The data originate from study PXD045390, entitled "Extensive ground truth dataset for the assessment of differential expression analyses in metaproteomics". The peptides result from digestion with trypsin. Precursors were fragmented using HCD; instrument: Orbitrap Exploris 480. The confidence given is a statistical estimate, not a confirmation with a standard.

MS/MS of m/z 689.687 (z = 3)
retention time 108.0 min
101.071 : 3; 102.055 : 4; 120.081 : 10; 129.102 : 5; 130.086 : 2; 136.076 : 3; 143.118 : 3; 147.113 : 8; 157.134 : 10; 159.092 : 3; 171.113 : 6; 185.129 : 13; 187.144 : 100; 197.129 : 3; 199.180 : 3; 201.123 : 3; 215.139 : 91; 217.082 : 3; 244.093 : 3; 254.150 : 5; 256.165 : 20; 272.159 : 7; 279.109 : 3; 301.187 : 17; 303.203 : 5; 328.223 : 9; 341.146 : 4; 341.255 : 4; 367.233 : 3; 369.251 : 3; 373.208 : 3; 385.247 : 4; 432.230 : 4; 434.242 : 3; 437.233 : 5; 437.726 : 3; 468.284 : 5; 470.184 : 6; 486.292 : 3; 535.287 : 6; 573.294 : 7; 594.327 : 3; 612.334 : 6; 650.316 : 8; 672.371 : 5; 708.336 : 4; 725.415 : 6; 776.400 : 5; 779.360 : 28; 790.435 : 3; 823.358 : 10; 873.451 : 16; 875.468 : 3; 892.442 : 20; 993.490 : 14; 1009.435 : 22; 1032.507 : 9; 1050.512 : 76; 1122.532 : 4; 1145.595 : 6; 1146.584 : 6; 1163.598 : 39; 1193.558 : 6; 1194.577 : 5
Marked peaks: y3 (301.187) | y9 (873.451) | y1 (147.113) | b8 (725.415) | b7 (612.334) | y1-H2O (129.102) | y9++ (437.233) | y8 (776.400) | imm. E (102.055) | y4 (432.230) | a2 (101.071) | b7-H2O (594.327) | y1-NH3 (130.086)
Candidate: AGLGELALPENEPGSSIMPGK (probable, 90%)
Mods: none
Molecular formula: C89H147N23O31S
Share of listed intensity explained: 12%
Cleavages seen: 7 of 20
Observed mass: 2066.039 Da
Probably mixed in: TLIGTIEDTMGVK, 2+, precursor 689.37. Ions: b2 (215.139) | y3 (303.203) | b3 (328.223) | b4 (385.247) | y4 (434.242) | b5 (486.292) | y6 (650.316) | y7 (779.360) | y8 (892.442) | y9 (993.490) | y10 (1050.512) | y11 (1163.598)